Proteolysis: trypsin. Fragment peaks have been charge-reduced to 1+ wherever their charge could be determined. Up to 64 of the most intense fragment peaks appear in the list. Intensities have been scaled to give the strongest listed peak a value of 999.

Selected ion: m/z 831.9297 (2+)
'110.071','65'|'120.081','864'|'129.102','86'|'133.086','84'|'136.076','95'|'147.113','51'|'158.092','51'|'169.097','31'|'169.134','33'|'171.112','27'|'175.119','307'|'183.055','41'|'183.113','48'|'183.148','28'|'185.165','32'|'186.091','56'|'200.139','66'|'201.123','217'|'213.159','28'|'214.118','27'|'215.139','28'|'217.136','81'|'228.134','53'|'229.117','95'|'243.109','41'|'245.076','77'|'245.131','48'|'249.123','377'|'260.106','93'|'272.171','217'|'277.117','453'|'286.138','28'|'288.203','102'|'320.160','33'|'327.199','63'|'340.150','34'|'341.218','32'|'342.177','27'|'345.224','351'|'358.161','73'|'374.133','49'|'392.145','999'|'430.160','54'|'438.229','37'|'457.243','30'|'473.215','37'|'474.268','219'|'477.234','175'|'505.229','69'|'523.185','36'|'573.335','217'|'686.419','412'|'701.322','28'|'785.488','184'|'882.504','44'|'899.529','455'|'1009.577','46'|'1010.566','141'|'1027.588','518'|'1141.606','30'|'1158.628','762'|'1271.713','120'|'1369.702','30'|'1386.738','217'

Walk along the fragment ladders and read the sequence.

The precursor's neutral mass is 1661.845 Da, given m/z 831.9297 and charge 2+.

y ladder from the C-terminus, baseline water + proton = 19.018:
y1 175.119: +156.101 = R
y2 288.203: +113.084 = L/I
y3 345.224: +57.021 = G
y4 474.268: +129.044 = E
y5 573.335: +99.067 = V
y6 686.419: +113.084 = L/I
y7 785.488: +99.069 = V
y8 899.529: +114.041 = N
y9 1027.588: +128.059 = Q
y10 1158.628: +131.040 = M
y11 1271.713: +113.085 = L/I
y12 1386.738: +115.025 = D
What remains between the final y ion and the whole peptide (MH+)? 276.11 = a gap that may be E + F (this step gives no order)

The b ladder begins at 1.007 (a proton) and is read from the N-terminus:
b2 277.117: +276.110 = a gap that may be E + F (this step gives no order)
b3 392.145: +115.028 = D
b4 505.229: +113.084 = L/I

These steps get as far as [gap 276.110]DLMQNVLVEGLR, leaving the gaps open. L is written for L/I.

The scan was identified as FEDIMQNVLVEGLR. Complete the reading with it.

FE weighs 276.111, for the gap of 276.110.
Its calculated mass is 1661.845 Da, and the precursor gives 1661.845.

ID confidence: confident
Marked peaks:
120.081,imm F
158.092,y1-17
171.112,int(GL)
175.119,y1
185.165,int(VL-28)
201.123,int(DI-28)
213.159,int(VL)
214.118,int(NV)
217.136,int(IM-28)
229.117,int(DI)
243.109,int(QN)
245.076,int(ED)
245.131,int(IM)
249.123,a2
260.106,int(MQ)
277.117,b2
286.138,int(VEG)
288.203,y2
340.150,int(EDI-18)
342.177,int(QNV)
345.224,y3
358.161,int(EDI)
374.133,b3-18
392.145,b3
457.243,y4-17
473.215,int(MQNV)
474.268,y4
477.234,a4
505.229,b4
573.335,y5
686.419,y6
785.488,y7
882.504,y8-17
899.529,y8
1009.577,y9-18
1010.566,y9-17
1027.588,y9
1141.606,y10-17
1158.628,y10
1271.713,y11
1369.702,y12-17
1386.738,y12